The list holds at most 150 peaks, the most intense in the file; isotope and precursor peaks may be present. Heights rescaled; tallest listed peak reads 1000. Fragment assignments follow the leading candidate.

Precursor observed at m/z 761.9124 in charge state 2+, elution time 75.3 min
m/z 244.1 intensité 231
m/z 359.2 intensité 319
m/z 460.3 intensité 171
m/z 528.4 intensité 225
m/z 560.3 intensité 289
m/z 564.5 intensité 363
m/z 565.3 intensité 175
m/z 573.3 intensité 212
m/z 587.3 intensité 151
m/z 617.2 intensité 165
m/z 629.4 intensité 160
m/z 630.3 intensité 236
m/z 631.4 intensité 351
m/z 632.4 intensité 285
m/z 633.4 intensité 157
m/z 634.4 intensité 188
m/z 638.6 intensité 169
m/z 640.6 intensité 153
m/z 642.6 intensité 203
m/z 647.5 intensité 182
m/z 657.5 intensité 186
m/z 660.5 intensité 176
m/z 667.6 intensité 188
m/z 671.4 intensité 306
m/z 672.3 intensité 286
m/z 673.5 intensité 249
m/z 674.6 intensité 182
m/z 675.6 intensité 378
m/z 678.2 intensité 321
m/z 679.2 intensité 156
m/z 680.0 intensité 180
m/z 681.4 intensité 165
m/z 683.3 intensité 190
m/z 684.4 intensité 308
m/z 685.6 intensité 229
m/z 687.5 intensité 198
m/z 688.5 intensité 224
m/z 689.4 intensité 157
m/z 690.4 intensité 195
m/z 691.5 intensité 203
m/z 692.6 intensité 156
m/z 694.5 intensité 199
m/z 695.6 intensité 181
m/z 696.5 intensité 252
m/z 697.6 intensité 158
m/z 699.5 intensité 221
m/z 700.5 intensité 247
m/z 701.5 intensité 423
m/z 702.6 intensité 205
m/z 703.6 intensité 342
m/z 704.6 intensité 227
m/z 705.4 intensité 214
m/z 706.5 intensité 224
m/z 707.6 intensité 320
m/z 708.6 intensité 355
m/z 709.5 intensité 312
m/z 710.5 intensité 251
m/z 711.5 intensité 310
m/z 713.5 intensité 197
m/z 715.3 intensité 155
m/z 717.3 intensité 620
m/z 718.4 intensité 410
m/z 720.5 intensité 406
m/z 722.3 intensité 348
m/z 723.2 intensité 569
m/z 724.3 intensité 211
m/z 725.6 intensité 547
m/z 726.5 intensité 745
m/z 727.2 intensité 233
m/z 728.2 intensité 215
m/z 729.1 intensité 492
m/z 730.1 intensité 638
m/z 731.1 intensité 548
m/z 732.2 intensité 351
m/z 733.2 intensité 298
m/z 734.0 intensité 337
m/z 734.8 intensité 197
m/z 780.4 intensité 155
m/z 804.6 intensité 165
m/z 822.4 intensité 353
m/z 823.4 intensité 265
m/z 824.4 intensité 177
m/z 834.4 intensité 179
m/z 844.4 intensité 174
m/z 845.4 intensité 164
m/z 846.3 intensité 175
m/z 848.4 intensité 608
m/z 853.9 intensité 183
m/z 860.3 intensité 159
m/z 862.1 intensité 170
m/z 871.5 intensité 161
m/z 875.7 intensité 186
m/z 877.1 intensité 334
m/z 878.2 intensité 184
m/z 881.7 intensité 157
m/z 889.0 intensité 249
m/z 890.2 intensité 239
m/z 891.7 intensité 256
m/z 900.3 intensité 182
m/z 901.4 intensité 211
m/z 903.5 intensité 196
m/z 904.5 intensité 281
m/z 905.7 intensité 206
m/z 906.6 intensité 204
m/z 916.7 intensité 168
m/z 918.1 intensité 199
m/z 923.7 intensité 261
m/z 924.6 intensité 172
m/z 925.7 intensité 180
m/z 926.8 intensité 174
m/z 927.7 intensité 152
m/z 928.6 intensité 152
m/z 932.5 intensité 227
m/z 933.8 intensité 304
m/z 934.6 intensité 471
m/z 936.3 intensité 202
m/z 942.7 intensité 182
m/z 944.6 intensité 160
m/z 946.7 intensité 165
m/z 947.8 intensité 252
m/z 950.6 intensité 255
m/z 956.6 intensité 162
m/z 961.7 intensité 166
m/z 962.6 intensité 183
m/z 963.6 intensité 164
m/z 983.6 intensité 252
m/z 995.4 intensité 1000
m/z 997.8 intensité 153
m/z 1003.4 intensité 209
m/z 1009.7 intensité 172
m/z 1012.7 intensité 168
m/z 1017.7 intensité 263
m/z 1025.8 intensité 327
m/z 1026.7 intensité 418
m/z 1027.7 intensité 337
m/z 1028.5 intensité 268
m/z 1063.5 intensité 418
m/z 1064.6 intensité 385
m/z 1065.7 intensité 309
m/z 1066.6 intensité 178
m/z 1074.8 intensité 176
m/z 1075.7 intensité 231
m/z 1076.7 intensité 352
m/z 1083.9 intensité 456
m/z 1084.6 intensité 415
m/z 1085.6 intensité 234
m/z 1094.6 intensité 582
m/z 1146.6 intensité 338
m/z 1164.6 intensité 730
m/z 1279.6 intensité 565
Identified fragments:
244.1,y2+
359.2,y3+
460.3,y4+
573.3,y5+
683.3,y6-H2O+
701.5,y6+
702.6,y6+ iso1
822.4,b7+
848.4,y7+
932.5,b8-H2O+
995.4,y8+
1063.5,b9+
1094.6,y9+
1146.6,b10-H2O+
1164.6,b10+
1279.6,b11+
Best match: IDTVVFFQITDPK
Certainty: near certain, 99%
PTMs: none
Monoisotopic mass: 1521.8079 Da
Error: +1.5 ppm
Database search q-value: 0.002
Observed mass: 1521.810 Da
Order taken from the database: I1-V4, P12-K13

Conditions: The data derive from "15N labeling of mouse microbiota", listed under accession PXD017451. Experimental condition: organism: Mus musculus gut microbiota; material: stool; treatment: 15N-labelled diet; mixture: labelled sample plus unlabelled day 0 reference. The peptides come from proteins digested with trypsin. Run on LTQ Orbitrap Elite, fragmented with CID. Low-resolution MS/MS; allow 0.5 m/z on fragment masses.